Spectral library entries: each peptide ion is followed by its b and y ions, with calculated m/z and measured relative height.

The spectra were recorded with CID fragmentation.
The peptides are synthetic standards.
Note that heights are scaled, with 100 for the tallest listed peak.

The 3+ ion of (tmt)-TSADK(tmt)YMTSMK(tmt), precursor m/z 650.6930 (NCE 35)
331.218 ... 4.3 (b1) / 376.276 ... 10.1 (y1) /
418.250 ... 2.9 (b2) / 481.290 ... 8.7 (b5²⁺) /
489.287 ... 2.9 (b3) / 507.316 ... 8.7 (y2) /
562.821 ... 14.5 (b6²⁺) / 594.348 ... 11.6 (y3) /
604.314 ... 55.1 (b4) / 628.341 ... 30.4 (b7²⁺) /
673.882 ... 100.0 (y7²⁺) / 678.865 ... 7.2 (b8²⁺) /
695.396 ... 17.4 (y4) / 722.381 ... 13.0 (b9²⁺) /
731.396 ... 7.2 (y8²⁺) / 766.914 ... 4.3 (y9²⁺) /
787.902 ... 5.8 (b10²⁺) / 810.430 ... 20.3 (y10²⁺) /
826.436 ... 11.6 (y5) / 989.500 ... 5.8 (y6)

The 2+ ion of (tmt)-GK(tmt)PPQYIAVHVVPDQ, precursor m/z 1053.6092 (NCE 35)
359.156 ... 2.0 (y3) / 458.225 ... 3.0 (y4) /
621.884 ... 6.0 (b7²⁺) / 644.450 ... 8.0 (b2) /
657.403 ... 18.0 (b8²⁺) / 694.352 ... 5.0 (y6) /
706.937 ... 53.0 (b9²⁺) / 775.466 ... 90.0 (b10²⁺) /
793.420 ... 1.0 (y7) / 825.001 ... 100.0 (b11²⁺) /
864.457 ... 1.0 (y8) / 874.535 ... 89.0 (b12²⁺) /
966.614 ... 2.0 (b5) / 980.575 ... 35.0 (b14²⁺) /
1129.677 ... 3.0 (b6) / 1242.761 ... 7.0 (b7) /
1313.798 ... 8.0 (b8) / 1412.867 ... 25.0 (b9) /
1462.769 ... 5.0 (y13) / 1549.926 ... 3.0 (b10) /
1648.994 ... 3.0 (b11) / 1748.062 ... 2.0 (b12)

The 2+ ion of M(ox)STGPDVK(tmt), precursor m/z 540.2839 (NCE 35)
235.075 ... 27.0 (b2) / 336.122 ... 8.0 (b3) /
344.216 ... 12.0 (y4²⁺) / 372.726 ... 6.0 (y5²⁺) /
376.276 ... 100.0 (y1) / 393.144 ... 13.0 (b4) /
423.250 ... 47.0 (y6²⁺) / 466.766 ... 5.0 (y7²⁺) /
475.344 ... 23.0 (y2) / 490.197 ... 7.0 (b5) /
590.371 ... 4.0 (y3) / 605.224 ... 10.0 (b6) /
687.424 ... 62.0 (y4) / 704.292 ... 17.0 (b7) /
744.445 ... 69.0 (y5) / 845.493 ... 31.0 (y6) /
932.525 ... 2.0 (y7)

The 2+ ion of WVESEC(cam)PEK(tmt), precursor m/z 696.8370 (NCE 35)
286.155 ... 7.0 (b2) / 376.276 ... 14.0 (y1) /
381.704 ... 4.0 (y4²⁺) / 415.198 ... 8.0 (b3) /
446.226 ... 1.0 (y5²⁺) / 489.742 ... 3.0 (y6²⁺) /
502.230 ... 6.0 (b4) / 505.318 ... 5.0 (y2) /
554.263 ... 13.0 (y7²⁺) / 602.371 ... 100.0 (y3) /
603.797 ... 30.0 (y8²⁺) / 631.272 ... 14.0 (b5) /
762.402 ... 56.0 (y4) / 791.303 ... 19.0 (b6) /
891.444 ... 13.0 (y5) / 978.476 ... 25.0 (y6) /
1017.398 ... 4.0 (b8) / 1107.519 ... 21.0 (y7)